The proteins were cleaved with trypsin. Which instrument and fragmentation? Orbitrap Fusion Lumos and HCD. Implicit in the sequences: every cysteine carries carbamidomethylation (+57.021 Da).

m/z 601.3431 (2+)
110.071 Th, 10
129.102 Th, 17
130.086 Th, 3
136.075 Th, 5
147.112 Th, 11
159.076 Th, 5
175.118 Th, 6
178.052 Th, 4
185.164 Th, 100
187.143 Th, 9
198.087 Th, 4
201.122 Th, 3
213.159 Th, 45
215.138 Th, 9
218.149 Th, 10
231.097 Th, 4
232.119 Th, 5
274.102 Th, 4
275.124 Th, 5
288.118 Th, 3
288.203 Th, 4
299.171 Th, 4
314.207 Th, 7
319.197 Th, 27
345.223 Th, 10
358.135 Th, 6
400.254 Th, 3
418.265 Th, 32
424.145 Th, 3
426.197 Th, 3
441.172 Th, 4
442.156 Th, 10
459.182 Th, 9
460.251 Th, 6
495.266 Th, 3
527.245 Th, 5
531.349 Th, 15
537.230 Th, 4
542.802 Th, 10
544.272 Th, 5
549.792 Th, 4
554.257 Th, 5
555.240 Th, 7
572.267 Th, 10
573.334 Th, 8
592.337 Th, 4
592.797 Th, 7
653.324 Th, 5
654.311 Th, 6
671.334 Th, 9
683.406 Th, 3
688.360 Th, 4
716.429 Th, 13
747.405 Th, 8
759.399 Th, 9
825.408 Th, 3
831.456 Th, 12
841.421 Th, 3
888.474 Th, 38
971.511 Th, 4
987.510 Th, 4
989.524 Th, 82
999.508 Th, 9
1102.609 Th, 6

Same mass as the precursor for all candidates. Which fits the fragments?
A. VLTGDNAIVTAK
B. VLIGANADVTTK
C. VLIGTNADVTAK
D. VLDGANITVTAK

Best fit: A
Matched b and y ion counts: 14 for A, 5 for B, 8 for C and 8 for D.

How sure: 99%
Peak annotations:
- y1, 147.11
- y2, 218.15
- y3, 319.20
- y4, 418.27
- y5, 531.35
- y7, 716.43
- y8, 831.46
- y9, 888.47
- y10, 989.52
- y10²⁺, 495.27
- y11, 1102.61
- b2, 213.16
- b3, 314.21
- b7, 671.33
- y1-H2O, 129.10
- y1-NH3, 130.09
- y2-NH3, 201.12
- y4-H2O, 400.25
- y10-H2O, 971.51
- y11-H2O²⁺, 542.80
- b7-H2O, 653.32
- b7-NH3, 654.31
- a2, 185.16
- precursor-H2O²⁺, 592.34
- internal TG, 159.08
- internal LT-CO, 187.14
- internal LT, 215.14
- internal TGD, 274.10
- internal NAI, 299.17
- internal GDNA, 358.14